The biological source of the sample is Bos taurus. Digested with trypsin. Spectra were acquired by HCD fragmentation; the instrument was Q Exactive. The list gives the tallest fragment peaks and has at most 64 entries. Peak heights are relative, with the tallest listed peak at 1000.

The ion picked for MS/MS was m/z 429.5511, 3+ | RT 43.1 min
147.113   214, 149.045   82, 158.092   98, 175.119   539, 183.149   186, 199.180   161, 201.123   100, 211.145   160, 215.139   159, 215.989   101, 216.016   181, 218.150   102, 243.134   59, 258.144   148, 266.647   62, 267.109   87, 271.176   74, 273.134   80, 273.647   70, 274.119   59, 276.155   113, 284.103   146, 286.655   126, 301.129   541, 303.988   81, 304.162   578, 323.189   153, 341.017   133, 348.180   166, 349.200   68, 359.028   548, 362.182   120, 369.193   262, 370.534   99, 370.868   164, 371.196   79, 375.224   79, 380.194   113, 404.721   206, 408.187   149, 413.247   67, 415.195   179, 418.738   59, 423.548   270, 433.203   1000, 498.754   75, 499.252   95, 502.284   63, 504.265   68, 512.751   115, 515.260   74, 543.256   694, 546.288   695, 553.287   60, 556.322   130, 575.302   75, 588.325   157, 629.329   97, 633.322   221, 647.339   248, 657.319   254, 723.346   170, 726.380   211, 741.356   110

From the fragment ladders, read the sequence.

With a charge of 3+, the precursor at m/z 429.5511 amounts to 1285.631 Da as a neutral molecule.

Reading the y ions from the C-terminus, with water plus a proton (19.018) as the start:
y1 175.119: +156.101 = R
y2 304.162: +129.043 = E
y3 433.203: +129.041 = E
y4 546.288: +113.085 = L/I
y5 647.339: +101.051 = T
From the end of the y ladder to the whole peptide (MH+): 639.30 = a gap of unknown composition

Beginning at a proton (1.007), read the b ions from the N-terminus:
b2 301.129: +300.122 = a mass that would fit H + Y, or N + W
b4 543.256: +242.127 = a mass that would fit E + L/I, or K + N
b6 741.356: +198.100 = a mass that would fit P + T

Joining the ladders at b 543.256 and y 647.339: 97.05 = P

What the steps support is [300.122][242.127]PTLEER; they leave the rest open. Each L may be isoleucine.

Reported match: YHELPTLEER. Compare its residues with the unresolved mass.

- YH: calculated 300.122, observed 300.122
- EL: calculated 242.127, observed 242.127
The whole peptide comes to 1285.630 Da, against 1285.631 measured.

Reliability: 0.99
Labelled peaks: 433.203 y3, 546.288 y4, 543.256 b4, 304.162 y2, 301.129 b2, 175.119 y1, 423.548 precursor-H2O+++, 647.339 y5, 726.380 y6-H2O, 183.149 internal LP-CO, 415.195 y3-H2O, 723.346 b6-H2O, 211.145 internal LP, 215.139 internal TL, 362.182 internal HEL-H2O, 380.194 internal HEL, 741.356 b6, 158.092 y1-NH3, 629.329 y5-H2O, 267.109 internal HE, 273.134 a2, 515.260 a4, 273.647 y4++, 553.287 y9-H2O++, 243.134 internal EL